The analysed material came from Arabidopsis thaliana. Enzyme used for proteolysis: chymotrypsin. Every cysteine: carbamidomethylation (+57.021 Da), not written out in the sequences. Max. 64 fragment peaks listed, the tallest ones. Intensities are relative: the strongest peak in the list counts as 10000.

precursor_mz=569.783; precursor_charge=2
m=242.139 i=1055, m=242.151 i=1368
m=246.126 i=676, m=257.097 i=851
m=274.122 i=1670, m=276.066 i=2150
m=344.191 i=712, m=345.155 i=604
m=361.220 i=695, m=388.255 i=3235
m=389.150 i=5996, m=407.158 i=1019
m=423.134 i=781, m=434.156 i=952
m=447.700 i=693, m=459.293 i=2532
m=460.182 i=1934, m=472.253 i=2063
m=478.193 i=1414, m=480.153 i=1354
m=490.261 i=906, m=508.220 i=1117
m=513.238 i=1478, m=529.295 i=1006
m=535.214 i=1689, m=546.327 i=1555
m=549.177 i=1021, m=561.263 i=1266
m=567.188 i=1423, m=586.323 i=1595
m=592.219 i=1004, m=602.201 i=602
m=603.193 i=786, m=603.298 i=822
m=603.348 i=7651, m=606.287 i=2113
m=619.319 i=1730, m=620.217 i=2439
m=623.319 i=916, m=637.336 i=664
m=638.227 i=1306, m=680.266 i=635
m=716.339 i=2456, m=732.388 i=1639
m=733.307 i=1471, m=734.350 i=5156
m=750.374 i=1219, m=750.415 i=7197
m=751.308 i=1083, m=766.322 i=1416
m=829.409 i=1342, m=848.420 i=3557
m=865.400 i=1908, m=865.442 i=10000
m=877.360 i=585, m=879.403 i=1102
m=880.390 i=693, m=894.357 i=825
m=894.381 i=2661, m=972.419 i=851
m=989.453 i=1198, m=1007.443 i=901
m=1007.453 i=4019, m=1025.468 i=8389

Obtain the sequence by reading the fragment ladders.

The precursor m/z of 569.783 at charge 2+ translates to a neutral mass of 1137.551 Da.

Starting from water plus a proton (19.018), the y series reads from the C-terminus:
y 388.255: +369.237 = a gap (residues unknown)
y 459.293: +71.038 = A
y 546.327: +87.034 = S
y 603.348: +57.021 = G
y 750.415: +147.067 = F
y 865.442: +115.027 = D
y 1025.468: +160.026 = C(+57.02)
Gap from the last y ion to MH+: 113.09 = L/I

b ladder (N-terminus first), start = proton (1.007):
b2 274.122: +273.115 = possibly C(+57.02) + L/I, or S + W (order not shown)
b3 389.150: +115.028 = D
b 680.266: +291.116 = possibly Q + Y (order not shown)
b 751.308: +71.042 = A
b 879.403: +128.095 = K
b 1007.453: +128.050 = Q
Subtracting water and the last b ion from MH+: 113.10 = L/I

The spectrum is assigned to ICDFGSAKQL, calculated mass 1137.549 Da. Note that the steps do not separate L from I.

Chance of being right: 99%
Peaks accounted for: y2-18 = 242.151; a2 = 246.126; b2 = 274.122; internal-CD = 276.066; internal-GSAK = 344.191; y3 = 388.255; b3 = 389.150; internal-DFGS = 407.158; internal-CDF = 423.134; y4 = 459.293; internal-CDFG = 480.153; y9(2+) = 513.238; y5-17 = 529.295; y5 = 546.327; precursor-17(2+) = 561.263; y6-17 = 586.323; y6 = 603.348; b6 = 680.266; y7 = 750.415; b7 = 751.308; y8-17 = 848.420; y8 = 865.442; b8 = 879.403; b9-18 = 989.453; b9 = 1007.453; y9 = 1025.468